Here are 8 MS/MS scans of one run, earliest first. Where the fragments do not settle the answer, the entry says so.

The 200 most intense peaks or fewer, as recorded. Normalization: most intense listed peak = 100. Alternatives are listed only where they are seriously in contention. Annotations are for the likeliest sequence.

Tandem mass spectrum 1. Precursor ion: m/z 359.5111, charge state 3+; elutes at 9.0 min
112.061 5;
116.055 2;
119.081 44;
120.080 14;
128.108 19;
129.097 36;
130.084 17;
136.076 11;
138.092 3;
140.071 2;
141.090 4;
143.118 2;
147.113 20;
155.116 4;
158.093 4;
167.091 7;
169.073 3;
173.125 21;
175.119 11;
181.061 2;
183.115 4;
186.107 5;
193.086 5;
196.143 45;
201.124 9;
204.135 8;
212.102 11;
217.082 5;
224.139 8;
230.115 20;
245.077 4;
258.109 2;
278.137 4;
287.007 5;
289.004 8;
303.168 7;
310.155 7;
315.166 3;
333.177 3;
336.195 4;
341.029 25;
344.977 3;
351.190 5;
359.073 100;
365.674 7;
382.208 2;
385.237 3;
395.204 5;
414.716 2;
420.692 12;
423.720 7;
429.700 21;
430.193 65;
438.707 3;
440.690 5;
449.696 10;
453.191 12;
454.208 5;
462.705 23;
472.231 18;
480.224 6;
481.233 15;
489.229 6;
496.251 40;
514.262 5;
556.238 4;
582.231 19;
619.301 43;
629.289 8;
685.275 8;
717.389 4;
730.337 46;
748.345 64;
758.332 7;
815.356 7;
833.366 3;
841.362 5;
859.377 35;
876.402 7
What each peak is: {"120.080": "F immonium", "130.084": "y1-NH3+", "147.113": "y1+", "173.125": "a2+", "183.115": "b2-H2O+", "201.124": "b2+", "212.102": "int(TQ-H2O)", "230.115": "int(TQ)", "258.109": "int(QE)", "310.155": "y4++", "365.674": "y5-H2O++", "429.700": "y6-H2O++", "430.193": "y6-NH3++", "438.707": "y6++", "472.231": "y3+", "480.224": "y7-H2O++", "489.229": "y7++", "619.301": "y4+", "730.337": "y5-H2O+", "748.345": "y5+", "859.377": "y6-NH3+", "876.402": "y6+"}
What it could be: {"VTQEFH[Carbamidomethyl]MK": "likely", "VTQEFHM[Carbamidomethyl]K": "long shot"}
The site of the modification is ambiguous.
Precursor neutral mass: 1075.511 Da

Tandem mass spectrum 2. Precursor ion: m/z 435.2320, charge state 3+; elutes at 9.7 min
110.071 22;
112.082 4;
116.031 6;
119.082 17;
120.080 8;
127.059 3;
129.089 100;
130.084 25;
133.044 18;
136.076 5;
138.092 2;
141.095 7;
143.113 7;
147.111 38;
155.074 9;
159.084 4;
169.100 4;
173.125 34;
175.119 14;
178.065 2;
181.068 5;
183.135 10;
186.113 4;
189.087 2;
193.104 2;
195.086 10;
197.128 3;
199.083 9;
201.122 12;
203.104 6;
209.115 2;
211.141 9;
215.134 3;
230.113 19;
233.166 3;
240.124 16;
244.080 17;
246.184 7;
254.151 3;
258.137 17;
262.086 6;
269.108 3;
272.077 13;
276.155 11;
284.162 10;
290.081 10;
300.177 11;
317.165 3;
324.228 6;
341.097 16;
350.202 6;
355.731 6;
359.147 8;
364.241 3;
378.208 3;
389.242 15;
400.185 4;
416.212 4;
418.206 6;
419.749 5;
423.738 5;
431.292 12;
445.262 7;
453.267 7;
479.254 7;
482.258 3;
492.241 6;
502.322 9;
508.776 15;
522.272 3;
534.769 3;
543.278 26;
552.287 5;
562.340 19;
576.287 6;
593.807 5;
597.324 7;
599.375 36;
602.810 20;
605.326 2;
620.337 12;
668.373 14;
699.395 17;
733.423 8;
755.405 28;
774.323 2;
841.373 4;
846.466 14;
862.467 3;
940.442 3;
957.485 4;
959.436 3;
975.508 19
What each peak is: {"110.071": "H immonium", "120.080": "F immonium", "130.084": "y1-NH3+", "147.111": "y1+", "201.122": "b2+", "246.184": "y2+", "350.202": "y5++", "423.738": "y6++", "431.292": "y3+", "479.254": "y7-H2O++", "543.278": "y8-H2O++", "552.287": "y8++", "562.340": "y4+", "593.807": "y9-H2O++", "602.810": "y9++", "699.395": "y5+", "846.466": "y6+", "957.485": "y7-H2O+", "975.508": "y7+"}
What it could be: {"VTQEFHMK[Carbamidomethyl]VK": "likely"}
Precursor neutral mass: 1302.674 Da

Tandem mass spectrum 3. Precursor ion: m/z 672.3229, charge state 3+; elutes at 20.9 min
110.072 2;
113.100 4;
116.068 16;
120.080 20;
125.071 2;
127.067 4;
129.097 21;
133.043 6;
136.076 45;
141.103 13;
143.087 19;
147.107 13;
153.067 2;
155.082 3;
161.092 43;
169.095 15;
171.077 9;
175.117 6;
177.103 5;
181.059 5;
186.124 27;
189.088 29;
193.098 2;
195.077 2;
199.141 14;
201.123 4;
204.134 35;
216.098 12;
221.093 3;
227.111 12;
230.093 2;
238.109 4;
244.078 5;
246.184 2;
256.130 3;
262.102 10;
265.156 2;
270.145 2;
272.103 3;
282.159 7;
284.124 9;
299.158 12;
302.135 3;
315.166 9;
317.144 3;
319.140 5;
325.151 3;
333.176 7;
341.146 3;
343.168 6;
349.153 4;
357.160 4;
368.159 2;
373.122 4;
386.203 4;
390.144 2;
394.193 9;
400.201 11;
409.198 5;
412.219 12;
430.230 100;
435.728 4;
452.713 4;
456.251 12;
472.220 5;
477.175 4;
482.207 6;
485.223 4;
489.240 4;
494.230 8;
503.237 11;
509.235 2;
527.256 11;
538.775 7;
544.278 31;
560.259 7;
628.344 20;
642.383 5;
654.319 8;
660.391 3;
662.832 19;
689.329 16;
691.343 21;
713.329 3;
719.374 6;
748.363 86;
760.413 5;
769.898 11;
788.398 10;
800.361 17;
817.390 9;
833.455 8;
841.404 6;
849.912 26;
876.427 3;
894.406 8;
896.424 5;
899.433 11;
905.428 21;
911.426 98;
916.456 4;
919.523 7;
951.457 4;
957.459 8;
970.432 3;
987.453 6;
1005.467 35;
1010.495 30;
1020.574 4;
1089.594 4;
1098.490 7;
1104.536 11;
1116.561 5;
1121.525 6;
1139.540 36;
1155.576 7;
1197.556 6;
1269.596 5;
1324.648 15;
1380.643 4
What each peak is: {"120.080": "F immonium", "133.043": "C(cam) immonium", "136.076": "Y immonium", "161.092": "a2+", "171.077": "b2-H2O+", "186.124": "y2-H2O+", "189.088": "b2+", "193.098": "int(YG-CO)", "204.134": "y2+", "216.098": "int(SQ)", "221.093": "int(YG)", "284.124": "int(PEG)", "315.166": "y3-H2O+", "317.144": "b3+", "319.140": "int(GFN)", "333.176": "y3+", "341.146": "int(NPE)", "368.159": "int(YGF)", "390.144": "int(QC[Carbamidomethyl]T)", "412.219": "y4-H2O+", "430.230": "y4+", "477.175": "b4+", "482.207": "int(YGFN)", "494.230": "b8-H2O++", "503.237": "b8++", "544.278": "y5+", "654.319": "y11-NH3++", "662.832": "y11++", "691.343": "y6+", "719.374": "y12++", "748.363": "y7+", "769.898": "y13++", "841.404": "y14-NH3++", "849.912": "y14++", "876.427": "b7+", "894.406": "y8-NH3+", "905.428": "y15-NH3++", "911.426": "y8+", "957.459": "y16++", "987.453": "b8-H2O+", "1005.467": "b8+", "1010.495": "y9+", "1104.536": "b9+", "1121.525": "y10-H2O+", "1139.540": "y10+", "1324.648": "y11+"}
What it could be: {"TSQC[Carbamidomethyl]TLK[Carbamidomethyl]EVYGFNPEGK": "very likely"}
Matched intensity: 64%
Precursor neutral mass: 2013.947 Da
Order taken from the database: G16-K17

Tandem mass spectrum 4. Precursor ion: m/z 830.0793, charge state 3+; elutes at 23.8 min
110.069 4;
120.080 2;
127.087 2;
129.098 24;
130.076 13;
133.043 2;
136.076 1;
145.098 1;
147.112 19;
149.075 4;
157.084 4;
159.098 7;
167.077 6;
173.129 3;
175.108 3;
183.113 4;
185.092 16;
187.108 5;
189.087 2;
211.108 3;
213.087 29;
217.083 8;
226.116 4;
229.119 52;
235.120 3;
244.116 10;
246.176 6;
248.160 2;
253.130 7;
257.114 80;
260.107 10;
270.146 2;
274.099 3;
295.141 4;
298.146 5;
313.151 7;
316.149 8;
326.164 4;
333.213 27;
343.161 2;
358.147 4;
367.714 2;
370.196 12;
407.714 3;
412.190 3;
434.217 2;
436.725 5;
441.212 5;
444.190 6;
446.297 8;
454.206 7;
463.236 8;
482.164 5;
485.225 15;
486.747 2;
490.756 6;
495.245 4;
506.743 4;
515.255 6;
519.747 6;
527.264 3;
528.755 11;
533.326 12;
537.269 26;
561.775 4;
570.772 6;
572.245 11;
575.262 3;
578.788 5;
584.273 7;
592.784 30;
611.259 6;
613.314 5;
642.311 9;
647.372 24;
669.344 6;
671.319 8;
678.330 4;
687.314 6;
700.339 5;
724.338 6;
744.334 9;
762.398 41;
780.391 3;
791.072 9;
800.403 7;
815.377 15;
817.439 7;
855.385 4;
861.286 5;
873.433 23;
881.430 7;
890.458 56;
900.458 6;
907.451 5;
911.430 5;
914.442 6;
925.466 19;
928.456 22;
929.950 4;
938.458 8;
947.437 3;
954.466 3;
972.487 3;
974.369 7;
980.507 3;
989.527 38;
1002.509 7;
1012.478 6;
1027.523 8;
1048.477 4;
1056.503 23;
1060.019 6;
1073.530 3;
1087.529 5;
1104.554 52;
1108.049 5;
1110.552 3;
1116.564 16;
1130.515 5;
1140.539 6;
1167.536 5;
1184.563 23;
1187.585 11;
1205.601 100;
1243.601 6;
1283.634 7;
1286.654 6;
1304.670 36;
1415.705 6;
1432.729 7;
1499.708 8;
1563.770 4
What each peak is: none made
What it could be: unknown
Precursor neutral mass: 2487.216 Da

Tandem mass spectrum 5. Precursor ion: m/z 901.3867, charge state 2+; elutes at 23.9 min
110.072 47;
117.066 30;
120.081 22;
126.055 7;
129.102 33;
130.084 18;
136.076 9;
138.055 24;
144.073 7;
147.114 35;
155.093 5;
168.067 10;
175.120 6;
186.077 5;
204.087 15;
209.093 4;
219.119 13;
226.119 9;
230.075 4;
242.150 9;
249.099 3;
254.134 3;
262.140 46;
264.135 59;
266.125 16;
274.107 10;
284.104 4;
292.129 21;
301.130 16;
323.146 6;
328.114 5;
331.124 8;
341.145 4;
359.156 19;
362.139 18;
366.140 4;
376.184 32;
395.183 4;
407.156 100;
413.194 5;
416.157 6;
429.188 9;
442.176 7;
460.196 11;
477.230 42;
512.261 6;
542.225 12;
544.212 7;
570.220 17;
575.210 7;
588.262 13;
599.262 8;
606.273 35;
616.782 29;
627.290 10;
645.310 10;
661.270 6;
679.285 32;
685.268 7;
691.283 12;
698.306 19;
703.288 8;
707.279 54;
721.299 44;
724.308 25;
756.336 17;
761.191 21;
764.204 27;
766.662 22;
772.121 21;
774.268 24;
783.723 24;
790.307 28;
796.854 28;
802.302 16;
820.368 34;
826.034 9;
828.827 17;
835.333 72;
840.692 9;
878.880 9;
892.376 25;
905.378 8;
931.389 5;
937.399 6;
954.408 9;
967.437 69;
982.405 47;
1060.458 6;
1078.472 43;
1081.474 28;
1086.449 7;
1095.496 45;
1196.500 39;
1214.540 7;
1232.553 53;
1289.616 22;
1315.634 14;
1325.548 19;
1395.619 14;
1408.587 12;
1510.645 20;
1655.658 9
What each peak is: {"110.072": "H immonium", "117.066": "a1+", "120.081": "F immonium", "129.102": "y1-H2O+", "130.084": "y1-NH3+", "136.076": "Y immonium", "147.114": "y1+", "262.140": "y2+", "264.135": "a2+", "266.125": "int(HQ)", "292.129": "b2+", "301.130": "int(YH)", "331.124": "int(TND)", "359.156": "y3-NH3+", "376.184": "y3+", "407.156": "b3+", "413.194": "int(HQF)", "416.157": "int(DYH)", "429.188": "int(YHQ)", "477.230": "y4+", "512.261": "int(HQFV)", "542.225": "a4+", "544.212": "int(DYHQ)", "570.220": "b4+", "588.262": "y5-H2O+", "606.273": "y5+", "616.782": "y10++", "679.285": "a5+", "698.306": "y11++", "703.288": "y6-H2O+", "707.279": "b5+", "721.299": "y6+", "820.368": "y7+", "835.333": "b6+", "892.376": "parent-H2O++", "954.408": "a7+", "967.437": "y8+", "982.405": "b7+", "1078.472": "y9-NH3+", "1081.474": "b8+", "1095.496": "y9+", "1196.500": "b9+", "1214.540": "y10-H2O+", "1232.553": "y10+", "1325.548": "b10+", "1395.619": "y11+", "1408.587": "b11-H2O+", "1510.645": "y12+", "1655.658": "b13+"}
What it could be: {"[Carbamidomethyl]-SFDYHQFVDETNDK": "likely"}
Precursor neutral mass: 1800.759 Da

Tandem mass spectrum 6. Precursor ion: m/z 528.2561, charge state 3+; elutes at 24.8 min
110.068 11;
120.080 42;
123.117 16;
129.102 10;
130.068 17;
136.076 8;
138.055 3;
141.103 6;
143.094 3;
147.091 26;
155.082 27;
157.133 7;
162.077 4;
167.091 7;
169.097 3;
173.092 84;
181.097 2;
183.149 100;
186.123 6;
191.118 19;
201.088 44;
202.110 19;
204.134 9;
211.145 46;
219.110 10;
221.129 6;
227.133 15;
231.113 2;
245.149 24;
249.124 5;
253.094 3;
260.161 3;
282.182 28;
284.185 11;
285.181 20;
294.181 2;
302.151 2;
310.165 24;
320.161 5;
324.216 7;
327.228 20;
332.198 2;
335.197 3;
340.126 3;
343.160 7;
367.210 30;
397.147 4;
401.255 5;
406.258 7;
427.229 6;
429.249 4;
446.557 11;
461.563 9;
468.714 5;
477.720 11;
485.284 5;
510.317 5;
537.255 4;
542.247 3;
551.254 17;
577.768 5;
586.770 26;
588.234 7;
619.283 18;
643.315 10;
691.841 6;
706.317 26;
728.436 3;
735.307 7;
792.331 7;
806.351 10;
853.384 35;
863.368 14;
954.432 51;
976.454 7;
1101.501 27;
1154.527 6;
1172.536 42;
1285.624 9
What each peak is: {"120.080": "F immonium", "136.076": "Y immonium", "173.092": "a2+", "183.149": "int(PL-CO)", "186.123": "y1-H2O+", "201.088": "b2+", "204.134": "y1+", "211.145": "int(PL)", "221.129": "int(FT-CO)", "231.113": "int(FT-H2O)", "249.124": "int(FT)", "253.094": "int(HD)", "282.182": "int(PLA)", "302.151": "int(AFT-H2O)", "320.161": "int(AFT)", "332.198": "int(LAF)", "340.126": "int(SHD)", "429.249": "int(PLAF)", "461.563": "y11+++", "468.714": "y7-H2O++", "477.720": "y7++", "542.247": "y8-H2O++", "551.254": "y8++", "577.768": "y9-H2O++", "586.770": "y9++", "619.283": "y4+", "643.315": "y10++", "691.841": "y11++", "706.317": "y5+", "853.384": "y6+", "954.432": "y7+", "1101.501": "y8+", "1154.527": "y9-H2O+", "1172.536": "y9+", "1285.624": "y10+"}
What it could be: {"AEPLAFTFSHDYK[Carbamidomethyl]": "toss-up", "AEPLAFTFSH[Carbamidomethyl]DYK": "long shot"}
The site of the modification is ambiguous.
Precursor neutral mass: 1581.746 Da

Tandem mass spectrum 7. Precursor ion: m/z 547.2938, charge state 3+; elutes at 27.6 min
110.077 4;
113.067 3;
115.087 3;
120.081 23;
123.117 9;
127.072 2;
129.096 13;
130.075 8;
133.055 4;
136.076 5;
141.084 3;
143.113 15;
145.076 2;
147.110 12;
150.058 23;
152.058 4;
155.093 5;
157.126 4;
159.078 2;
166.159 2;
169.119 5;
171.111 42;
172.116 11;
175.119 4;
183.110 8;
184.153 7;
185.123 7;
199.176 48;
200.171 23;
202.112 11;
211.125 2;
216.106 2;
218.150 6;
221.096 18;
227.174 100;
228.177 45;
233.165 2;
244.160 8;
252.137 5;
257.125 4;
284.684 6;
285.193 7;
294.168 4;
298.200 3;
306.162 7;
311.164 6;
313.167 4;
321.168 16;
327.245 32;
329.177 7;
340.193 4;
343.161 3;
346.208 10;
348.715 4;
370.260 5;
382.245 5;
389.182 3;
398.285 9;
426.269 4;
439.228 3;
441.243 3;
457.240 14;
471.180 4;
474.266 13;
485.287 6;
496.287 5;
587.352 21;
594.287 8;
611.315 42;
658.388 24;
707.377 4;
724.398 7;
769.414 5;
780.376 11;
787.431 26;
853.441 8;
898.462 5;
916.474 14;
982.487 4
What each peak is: {"183.110": "b3-NH3++", "218.150": "y2+", "252.137": "b2-NH3+", "306.162": "b5++", "343.161": "int(LND)", "346.208": "y3+", "382.245": "b3+", "441.243": "int(ALQQ)", "457.240": "y4-NH3+", "474.266": "y4+", "496.287": "b4+", "587.352": "y5+", "594.287": "b5-NH3+", "611.315": "b5+", "658.388": "y6+", "707.377": "b6-NH3+", "724.398": "b6+", "769.414": "y7-H2O+", "787.431": "y7+", "853.441": "b7+", "898.462": "y8-H2O+", "916.474": "y8+", "982.487": "b8+"}
What it could be: {"[Delta:H(2)C(2)]-NKLNDLEEALQQAK": "very likely"}
Matched intensity: 28%
Precursor neutral mass: 1638.860 Da
Order taken from the database: N1-L3, A13-K14

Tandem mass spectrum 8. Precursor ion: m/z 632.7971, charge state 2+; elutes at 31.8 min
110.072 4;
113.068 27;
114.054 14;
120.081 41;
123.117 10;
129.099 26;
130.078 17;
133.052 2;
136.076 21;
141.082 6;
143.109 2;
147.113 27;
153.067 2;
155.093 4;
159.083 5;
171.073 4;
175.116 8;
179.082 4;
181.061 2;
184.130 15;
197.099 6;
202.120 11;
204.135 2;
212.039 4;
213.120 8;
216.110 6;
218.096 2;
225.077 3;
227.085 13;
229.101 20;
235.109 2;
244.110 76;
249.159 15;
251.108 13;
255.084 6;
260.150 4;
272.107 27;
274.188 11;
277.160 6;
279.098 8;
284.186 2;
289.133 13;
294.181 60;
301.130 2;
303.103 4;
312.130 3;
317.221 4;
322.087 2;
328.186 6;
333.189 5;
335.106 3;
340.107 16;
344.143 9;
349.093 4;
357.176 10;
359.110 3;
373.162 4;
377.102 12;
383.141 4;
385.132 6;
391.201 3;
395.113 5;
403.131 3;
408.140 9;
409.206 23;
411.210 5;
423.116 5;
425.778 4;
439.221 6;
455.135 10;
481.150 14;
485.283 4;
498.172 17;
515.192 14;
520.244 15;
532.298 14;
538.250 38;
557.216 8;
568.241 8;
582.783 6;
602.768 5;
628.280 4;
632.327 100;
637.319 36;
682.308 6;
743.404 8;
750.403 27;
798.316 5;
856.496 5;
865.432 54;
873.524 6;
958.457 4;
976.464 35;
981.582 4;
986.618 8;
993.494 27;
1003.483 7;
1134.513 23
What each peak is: {"120.081": "F immonium", "147.113": "y1+", "244.110": "a2+", "272.107": "b2+", "294.181": "y2+", "328.186": "int(DLV)", "344.143": "int(VED)", "357.176": "int(QDL)", "383.141": "b3-NH3+", "391.201": "y3-H2O+", "409.206": "y3+", "515.192": "b4+", "520.244": "y4-H2O+", "538.250": "y4+", "628.280": "b5+", "637.319": "y5+", "750.403": "y6+", "865.432": "y7+", "976.464": "y8-NH3+", "993.494": "y8+"}
What it could be: {"[Delta:H(2)C(2)]-NMQDLVEDFK": "likely"}
Precursor neutral mass: 1263.580 Da

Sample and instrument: Organism: Homo sapiens. Recorded for this sample: material: amniotic fluid. Cleavage enzyme: trypsin. Source instrument: Orbitrap Exploris 480.